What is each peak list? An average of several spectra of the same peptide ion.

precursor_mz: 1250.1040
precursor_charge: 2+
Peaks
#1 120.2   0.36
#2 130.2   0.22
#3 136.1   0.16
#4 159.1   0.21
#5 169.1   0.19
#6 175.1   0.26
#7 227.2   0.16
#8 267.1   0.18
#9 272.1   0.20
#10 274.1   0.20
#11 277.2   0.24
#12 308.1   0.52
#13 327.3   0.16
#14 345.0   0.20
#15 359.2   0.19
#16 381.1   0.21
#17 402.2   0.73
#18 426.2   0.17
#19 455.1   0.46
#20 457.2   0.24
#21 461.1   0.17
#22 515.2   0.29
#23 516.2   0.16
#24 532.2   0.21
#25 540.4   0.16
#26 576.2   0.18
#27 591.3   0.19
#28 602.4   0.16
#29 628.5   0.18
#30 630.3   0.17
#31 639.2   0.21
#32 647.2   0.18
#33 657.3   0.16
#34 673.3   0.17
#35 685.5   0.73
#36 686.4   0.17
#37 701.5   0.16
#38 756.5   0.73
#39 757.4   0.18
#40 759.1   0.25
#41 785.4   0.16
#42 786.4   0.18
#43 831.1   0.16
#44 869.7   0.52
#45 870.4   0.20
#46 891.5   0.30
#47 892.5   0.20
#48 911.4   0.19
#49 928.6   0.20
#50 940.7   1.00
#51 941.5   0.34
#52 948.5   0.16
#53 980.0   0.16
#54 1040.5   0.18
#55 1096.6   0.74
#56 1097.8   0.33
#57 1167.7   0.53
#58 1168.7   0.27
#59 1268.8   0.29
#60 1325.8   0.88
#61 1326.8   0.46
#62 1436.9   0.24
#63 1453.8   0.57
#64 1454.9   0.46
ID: FC(+57.02)M(+15.99)FNDDVQ(+0.98)GTAGVALAGLLGAVR, probability 75% or FC(+57.02)M(+15.99)FN(+0.98)DDVQGTAGVALAGLLGAVR, probability 20%
Same sequence; the site is what is uncertain.
Assigned peaks under the best match:
- y1, 175.1
- y2, 274.1
- y4, 402.2
- y6, 628.5
- y7, 685.5
- y8, 756.5
- y9, 869.7
- y10, 940.7
- y13, 1167.7
- y14, 1268.8
- y15, 1325.8
- y16, 1454.9
- b2, 308.1
- b3, 455.1
- b4, 602.4
- y3-18, 327.3
- y16-18, 1436.9
- y12 or y22^2+, 1096.6
- y7 13C, 686.4
- y8 13C, 757.4
- y10 13C, 941.5
- y13 13C, 1168.7
- y15 13C, 1326.8

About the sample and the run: The sample derives from Zea mays. Fragmentation was carried out by HCD. Low-resolution MS/MS; allow 0.5 m/z on fragment masses.